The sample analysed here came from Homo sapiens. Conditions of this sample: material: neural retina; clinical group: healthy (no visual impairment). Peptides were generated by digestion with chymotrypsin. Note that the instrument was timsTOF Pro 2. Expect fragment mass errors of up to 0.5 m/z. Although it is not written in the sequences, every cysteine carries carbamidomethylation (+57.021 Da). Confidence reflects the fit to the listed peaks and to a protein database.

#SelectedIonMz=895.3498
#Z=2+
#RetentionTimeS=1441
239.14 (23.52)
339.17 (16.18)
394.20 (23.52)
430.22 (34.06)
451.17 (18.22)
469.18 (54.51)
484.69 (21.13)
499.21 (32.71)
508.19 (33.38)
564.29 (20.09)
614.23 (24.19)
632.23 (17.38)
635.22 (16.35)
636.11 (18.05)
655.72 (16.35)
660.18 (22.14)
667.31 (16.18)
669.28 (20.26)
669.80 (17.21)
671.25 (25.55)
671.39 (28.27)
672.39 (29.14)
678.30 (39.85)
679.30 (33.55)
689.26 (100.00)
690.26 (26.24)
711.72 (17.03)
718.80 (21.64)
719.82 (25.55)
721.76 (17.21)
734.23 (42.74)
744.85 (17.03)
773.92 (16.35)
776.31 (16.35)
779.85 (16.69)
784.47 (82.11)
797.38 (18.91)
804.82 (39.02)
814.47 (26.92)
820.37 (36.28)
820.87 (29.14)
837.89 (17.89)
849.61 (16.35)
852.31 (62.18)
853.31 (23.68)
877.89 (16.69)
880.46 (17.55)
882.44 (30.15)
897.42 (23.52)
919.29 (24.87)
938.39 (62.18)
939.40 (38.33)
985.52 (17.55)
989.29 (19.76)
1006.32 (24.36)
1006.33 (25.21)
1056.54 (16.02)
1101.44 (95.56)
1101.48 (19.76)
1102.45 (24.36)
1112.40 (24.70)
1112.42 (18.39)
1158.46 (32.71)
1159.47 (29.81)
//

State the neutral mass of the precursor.
In daltons, 1788.685, from (m/z − 1.00728) × 2.

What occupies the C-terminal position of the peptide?
Tyrosine [Y].

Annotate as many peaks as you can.
239.14: y2
451.17: y4-H2O
469.18: y4
614.23: y5-H2O
632.23: y5
660.18: b6-H2O
671.25: y6-H2O
678.30: b6
689.26: y6
690.26: y6 iso1
804.82: b14++
852.31: y7
853.31: y7 iso1
938.39: b8
939.40: b8 iso1
1101.44: b9
1112.40: y9
1158.46: b10
1159.47: b10 iso1

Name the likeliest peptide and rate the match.
RGGYEDPYYGYDDGY
Chance of being right: 0.99

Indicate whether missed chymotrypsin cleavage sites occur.
Uncut after Y4, Y8, Y9 and Y11; total 4.

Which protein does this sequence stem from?
Heterogeneous nuclear ribonucleoprotein R (HNRNPR, O43390), residues 483 to 497.

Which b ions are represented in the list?
b6, b8, b9, b10 and b14.

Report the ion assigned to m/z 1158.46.
At m/z 1158.46: b10, corresponding to the first 10 residues (RGGYEDPYYG), charge 1+.